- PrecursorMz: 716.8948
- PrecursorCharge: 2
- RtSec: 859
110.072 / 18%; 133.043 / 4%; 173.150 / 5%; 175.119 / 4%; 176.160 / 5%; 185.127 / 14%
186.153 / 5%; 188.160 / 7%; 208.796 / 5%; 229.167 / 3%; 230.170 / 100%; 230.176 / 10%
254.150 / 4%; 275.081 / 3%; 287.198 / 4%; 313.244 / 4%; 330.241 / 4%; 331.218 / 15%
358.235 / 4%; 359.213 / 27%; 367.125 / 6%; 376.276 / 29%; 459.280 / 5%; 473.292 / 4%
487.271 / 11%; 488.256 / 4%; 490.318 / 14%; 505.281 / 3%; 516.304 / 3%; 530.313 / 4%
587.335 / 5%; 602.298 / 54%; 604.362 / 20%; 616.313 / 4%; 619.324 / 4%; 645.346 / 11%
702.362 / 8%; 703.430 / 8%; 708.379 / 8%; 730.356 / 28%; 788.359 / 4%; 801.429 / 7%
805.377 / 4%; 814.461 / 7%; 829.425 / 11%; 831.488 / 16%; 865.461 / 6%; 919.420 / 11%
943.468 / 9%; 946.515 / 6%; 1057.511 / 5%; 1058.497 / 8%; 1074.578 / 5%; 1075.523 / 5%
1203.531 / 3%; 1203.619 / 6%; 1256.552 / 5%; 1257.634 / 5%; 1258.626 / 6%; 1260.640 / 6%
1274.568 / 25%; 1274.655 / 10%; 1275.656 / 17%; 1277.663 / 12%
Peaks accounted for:
y1+	376.276
y2+	490.318
y3+	604.362
y4+	703.430
y5+	831.488
y6+	946.515
y7+	1074.578
b1+	359.213
b2+	487.271
b3+	602.298
b4+	730.356
b5+	829.425
b6+	943.468
b7+	1057.511
y2-NH3+	473.292
y3-NH3+	587.335
y5-NH3+	814.461
a1+	331.218
a2+	459.280
a4+	702.362
a5+	801.429
parent-NH3++	708.379
intact tag	230.170
Ranked matches:
1. (tmt)-EQDQVNNK(tmt) (prob. 0.99)
Chemical formula: C54[13C]8H103N15[15N]2O21
Calculated monoisotopic mass: 1431.7724 Da
Mass error: +1.9 ppm
Explained intensity: 59%
Bond coverage: 7 of 7
Protein match: Antigen peptide transporter 2 (TAP2, Q03519)
Stretches of unproven order: none

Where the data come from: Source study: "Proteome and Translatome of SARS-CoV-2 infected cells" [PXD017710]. Source species: Homo sapiens. Conditions of this sample: run type: fraction series; material: cells; fraction: 1. The sample was digested using trypsin. Instrument = Q Exactive HF; fragmentation = HCD.